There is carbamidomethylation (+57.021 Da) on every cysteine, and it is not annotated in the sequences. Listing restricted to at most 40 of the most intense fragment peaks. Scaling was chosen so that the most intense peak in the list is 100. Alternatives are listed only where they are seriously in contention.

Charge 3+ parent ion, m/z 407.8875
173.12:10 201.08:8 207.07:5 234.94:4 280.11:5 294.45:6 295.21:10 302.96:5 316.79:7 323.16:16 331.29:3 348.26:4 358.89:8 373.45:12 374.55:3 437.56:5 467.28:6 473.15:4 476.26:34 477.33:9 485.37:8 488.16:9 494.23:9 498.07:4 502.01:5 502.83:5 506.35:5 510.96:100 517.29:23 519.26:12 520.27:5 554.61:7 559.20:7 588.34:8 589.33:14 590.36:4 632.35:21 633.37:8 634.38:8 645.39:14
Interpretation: AYIASAGADALAK
Match confidence: 99%
Lower-ranked matches: -
Chemical formula: C54H88N14O18; Theoretical neutral mass: 1220.6401 Da; Matched intensity: 25%; Cleavages seen: 6 of 12
Peak annotations: 517.29 y5, 323.16 y7++, 645.39 y7, 494.23 y11++ or b11-H2O++, 488.16 b5-H2O, 634.38 b7, 358.89 y8++, 588.34 y6, 207.07 a2, 506.35 b5, 348.26 b3, 331.29 y3

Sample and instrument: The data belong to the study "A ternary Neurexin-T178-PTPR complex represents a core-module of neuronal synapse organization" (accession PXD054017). The study covers Mus musculus and Rattus norvegicus. Experimental condition: material: brain membrane fraction; treatment: affinity purification with anti-GBRG2; method: Orbitrap Elite, CID top10. Protease used: trypsin. The fragment scans are low resolution (about ±0.5 m/z).